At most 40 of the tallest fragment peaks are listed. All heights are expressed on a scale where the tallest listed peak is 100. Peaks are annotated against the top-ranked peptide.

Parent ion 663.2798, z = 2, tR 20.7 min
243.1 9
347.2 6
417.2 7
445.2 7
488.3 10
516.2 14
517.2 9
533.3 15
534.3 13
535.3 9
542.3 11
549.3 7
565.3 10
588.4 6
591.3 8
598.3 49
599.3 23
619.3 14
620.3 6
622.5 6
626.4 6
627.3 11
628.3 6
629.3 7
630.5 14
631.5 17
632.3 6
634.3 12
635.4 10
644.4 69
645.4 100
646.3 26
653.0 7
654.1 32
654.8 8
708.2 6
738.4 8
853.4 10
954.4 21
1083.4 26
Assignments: 347.2 y3, 591.3 y5, 738.4 y6, 853.4 y7, 954.4 y8, 1083.4 y9, 542.3 y9^2, 243.1 b2, 588.4 b5, 533.3 y9-H2O^2, 445.2 a4, 654.1 prec-H2O^2
Top candidate: LEETDM[Oxidation]DEATR (0.99)
Mods: oxidation on M6 | Molecular formula: C51H84N14O25S | Monoisotopic mass: 1324.5453 Da | Explained intensity: 25% | Backbone bonds with an ion: 6 of 10 | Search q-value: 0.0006 | Protein: DNA repair protein RecN (SAMN02745229_03339, A0A1M6CGG8) | Residues: 175-185 | Species: Butyrivibrio fibrisolvens | Observed mass: 1324.545 Da | Order not shown by the fragments: L1-E2, D7-E8, A9-R11

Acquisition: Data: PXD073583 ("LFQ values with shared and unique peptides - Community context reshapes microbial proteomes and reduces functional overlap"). Sample conditions: medium: YCFA medium. Digestion enzyme: trypsin. Fragmentation used: CID. The fragment scans are low resolution (about ±0.5 m/z).